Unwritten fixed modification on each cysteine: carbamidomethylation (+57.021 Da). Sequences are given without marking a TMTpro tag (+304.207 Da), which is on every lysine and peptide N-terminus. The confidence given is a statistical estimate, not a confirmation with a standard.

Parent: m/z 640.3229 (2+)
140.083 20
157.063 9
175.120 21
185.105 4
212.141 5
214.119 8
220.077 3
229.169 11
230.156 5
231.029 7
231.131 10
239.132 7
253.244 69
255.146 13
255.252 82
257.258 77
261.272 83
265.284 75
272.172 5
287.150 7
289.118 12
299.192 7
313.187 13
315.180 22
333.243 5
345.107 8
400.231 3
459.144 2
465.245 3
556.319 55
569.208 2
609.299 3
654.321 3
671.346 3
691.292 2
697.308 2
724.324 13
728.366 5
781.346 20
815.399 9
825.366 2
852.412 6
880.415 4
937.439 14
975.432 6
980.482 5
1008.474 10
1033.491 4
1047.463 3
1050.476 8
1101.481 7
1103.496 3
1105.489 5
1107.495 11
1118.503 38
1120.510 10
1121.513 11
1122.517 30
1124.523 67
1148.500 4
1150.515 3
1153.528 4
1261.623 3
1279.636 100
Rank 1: CSGDGVGAPR
Estimated confidence: 99%
Modified residues: only the fixed ones; Precursor error: +0.1 ppm; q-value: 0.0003; Species: Cricetulus griseus; Stretches of unproven order: none
Peak labels:
ion	m/z
prec	1279.636
y6	556.319
y1	175.120
b5	781.346
b7	937.439
b4	724.324
y2-17	255.146
b8	1008.474
y9	815.399
y2	272.172
y8	728.366
a8	980.482
b6	880.415
y7-17	654.321
y4	400.231
b1	465.245
y7	671.346
b3	609.299

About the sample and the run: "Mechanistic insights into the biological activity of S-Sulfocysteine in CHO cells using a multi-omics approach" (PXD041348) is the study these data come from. Biological source: Cricetulus griseus. Sample conditions: run type: fraction series; strain: CHO-K1 GS; material: cells; extract: tryptic peptides, high pH reversed-phase fraction; fraction: fraction 1. The peptides result from digestion with trypsin. Acquired on timsTOF Pro.